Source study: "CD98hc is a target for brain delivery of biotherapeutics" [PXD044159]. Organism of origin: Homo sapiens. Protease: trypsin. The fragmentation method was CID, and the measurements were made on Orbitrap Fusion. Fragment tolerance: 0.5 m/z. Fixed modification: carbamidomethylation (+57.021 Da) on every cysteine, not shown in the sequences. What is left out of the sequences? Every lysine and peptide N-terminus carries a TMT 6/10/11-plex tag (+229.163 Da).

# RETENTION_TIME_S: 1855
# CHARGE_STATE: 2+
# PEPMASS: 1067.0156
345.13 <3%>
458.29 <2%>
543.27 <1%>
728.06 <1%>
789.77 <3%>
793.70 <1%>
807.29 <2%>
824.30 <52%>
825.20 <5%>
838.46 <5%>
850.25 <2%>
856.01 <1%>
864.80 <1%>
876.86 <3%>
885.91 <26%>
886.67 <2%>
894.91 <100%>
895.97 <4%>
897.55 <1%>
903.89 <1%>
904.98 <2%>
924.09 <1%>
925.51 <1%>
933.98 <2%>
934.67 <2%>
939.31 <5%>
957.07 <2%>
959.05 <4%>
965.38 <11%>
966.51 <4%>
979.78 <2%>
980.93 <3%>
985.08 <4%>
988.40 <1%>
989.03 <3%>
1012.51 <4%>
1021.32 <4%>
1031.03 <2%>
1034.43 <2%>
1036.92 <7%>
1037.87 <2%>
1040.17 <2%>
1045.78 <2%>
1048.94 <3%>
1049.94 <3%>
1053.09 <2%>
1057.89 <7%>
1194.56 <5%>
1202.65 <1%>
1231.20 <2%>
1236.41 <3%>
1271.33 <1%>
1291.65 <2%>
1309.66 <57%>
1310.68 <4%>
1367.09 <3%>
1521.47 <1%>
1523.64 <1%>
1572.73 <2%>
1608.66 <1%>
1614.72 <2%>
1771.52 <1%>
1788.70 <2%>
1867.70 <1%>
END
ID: DLPWRPAEDGHSHACR
Match confidence: 99%
Could also be: -
Modified residues: only the fixed ones; Elemental formula: C88[13C]4H138N29[15N]O27S; Share of listed intensity explained: 71%; Observed mass: 2132.017 Da; Residues whose order the peaks leave open: W4-R5, P6-E8, G10-R16
Annotation:
824.30: y7
939.31: y8
1236.41: y11
789.77: y13++
838.46: y14++
894.91: y15++
345.13: b1
458.29: b2
1194.56: b8
1309.66: b9
885.91: y15-H2O++
1291.65: b9-H2O
1572.73: b12-H2O
1057.89: precursor-H2O++
825.20: y7 iso1
1310.68: b9 iso1